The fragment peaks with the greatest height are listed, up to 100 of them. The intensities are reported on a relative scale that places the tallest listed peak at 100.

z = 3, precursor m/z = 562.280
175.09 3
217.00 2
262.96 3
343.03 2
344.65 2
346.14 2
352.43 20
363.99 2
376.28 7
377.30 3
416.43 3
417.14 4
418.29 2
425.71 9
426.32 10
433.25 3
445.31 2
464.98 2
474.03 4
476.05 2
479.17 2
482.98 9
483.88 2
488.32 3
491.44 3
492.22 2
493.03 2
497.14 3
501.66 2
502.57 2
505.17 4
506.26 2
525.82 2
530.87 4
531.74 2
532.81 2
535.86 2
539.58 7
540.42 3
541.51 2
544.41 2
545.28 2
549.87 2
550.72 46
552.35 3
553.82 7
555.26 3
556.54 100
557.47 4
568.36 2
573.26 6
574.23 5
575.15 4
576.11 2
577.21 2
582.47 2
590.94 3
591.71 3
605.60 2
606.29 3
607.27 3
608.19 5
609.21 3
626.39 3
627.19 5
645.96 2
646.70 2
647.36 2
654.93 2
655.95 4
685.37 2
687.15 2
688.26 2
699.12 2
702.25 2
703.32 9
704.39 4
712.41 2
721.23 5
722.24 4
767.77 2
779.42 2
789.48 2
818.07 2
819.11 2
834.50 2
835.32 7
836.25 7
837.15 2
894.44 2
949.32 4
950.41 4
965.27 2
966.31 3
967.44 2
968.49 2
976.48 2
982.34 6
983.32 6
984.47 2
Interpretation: FDTDELNFPTEK[+229.1629]
Confidence: almost certain, 99%
Modifications: a TMT 6/10/11-plex tag on K12 | Formula: C73[13C]4H114N15[15N]O26 | Explained intensity: 42% | Bonds covered: 9 of 11 | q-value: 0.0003 | Protein match: Sodium/potassium-transporting ATPase subunit alpha-2 (ATP1A2, P50993) | Precursor neutral mass: 1683.818 Da | Residues the ladder does not order: F1-D2, D4-E5
Annotated peaks: 376.28 [y(1)], 505.17 [y(2)], 606.29 [y(3)], 703.32 [y(4)], 425.71 [y(5)++], 482.98 [y(6)++], 262.96 [b(2)], 363.99 [b(3)], 608.19 [b(5)], 721.23 [b(6)], 835.32 [b(7)], 982.34 [b(8)], 685.37 [y(4)-H2O], 352.43 [y(4)++ or b(6)-H2O++], 556.54 [parent-H2O+++], 377.30 [y(1) iso1], 704.39 [y(4) iso1]

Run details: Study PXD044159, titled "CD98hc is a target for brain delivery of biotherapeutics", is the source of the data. The sample comes from Homo sapiens. Digestion enzyme: trypsin. How were the spectra acquired? On Orbitrap Fusion, using CID. Expect fragment mass errors of up to 0.5 m/z.